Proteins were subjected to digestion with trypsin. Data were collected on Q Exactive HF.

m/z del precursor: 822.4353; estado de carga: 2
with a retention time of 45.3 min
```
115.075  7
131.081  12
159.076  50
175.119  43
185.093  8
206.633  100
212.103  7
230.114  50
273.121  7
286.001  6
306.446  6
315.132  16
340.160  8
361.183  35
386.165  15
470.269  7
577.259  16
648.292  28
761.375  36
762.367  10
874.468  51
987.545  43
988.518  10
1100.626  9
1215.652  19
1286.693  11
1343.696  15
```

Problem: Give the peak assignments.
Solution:
- 175.12: y1 +R
- 361.18: y3 +AD
- 577.26: y5 +TD
- 648.29: y6 +A
- 761.38: y7 +I
- 874.47: y8 +I
- 987.55: y9 +L
- 1100.63: y10 +L
- 1215.65: y11 +D
- 1286.69: y12 +A
- 1343.70: y13 +G
- 159.08: b2 +SA
- 230.11: b3 +A
- 273.12: y2-NH3
- 212.10: b3-H2O
- 340.16: b5-H2O
- 131.08: a2
- 315.13: int AGAD

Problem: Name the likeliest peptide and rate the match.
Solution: SAAAGADLLIIATDADR
Confidence: firm, 99%
Alternative assignments: none

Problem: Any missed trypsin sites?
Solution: It has none.

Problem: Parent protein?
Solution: Toprim domain-containing protein (PF1867, Q8TZW0), residues 50 to 66.